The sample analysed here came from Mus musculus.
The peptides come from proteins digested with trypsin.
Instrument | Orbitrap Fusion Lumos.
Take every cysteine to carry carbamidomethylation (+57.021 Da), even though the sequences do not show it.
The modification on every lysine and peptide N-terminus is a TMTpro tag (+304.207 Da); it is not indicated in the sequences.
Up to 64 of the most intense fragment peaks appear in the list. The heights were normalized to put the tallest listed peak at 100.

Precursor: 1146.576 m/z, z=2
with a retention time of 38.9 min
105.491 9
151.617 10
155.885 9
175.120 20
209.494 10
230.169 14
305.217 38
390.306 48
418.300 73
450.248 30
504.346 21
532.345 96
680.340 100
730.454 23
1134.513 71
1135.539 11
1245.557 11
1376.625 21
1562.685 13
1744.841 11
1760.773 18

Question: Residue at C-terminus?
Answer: Arginine, i.e. R.

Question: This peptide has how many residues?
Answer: 17 residues long.

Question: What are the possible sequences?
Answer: LNPTWNQPNQDTEAGFR
Confidence in the match: 99%

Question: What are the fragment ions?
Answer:
y(1) +R	175.12
y(4) +AGF	450.25
y(6) +TE	680.34
y(10)	1134.51
y(12) +NQ	1376.63
y(13) +W	1562.69
b(1) +L	418.30
b(2) +N	532.35
b(4) +PT	730.45
y(11)-NH3	1245.56
a(1)	390.31
a(2)	504.35
intact tag	305.22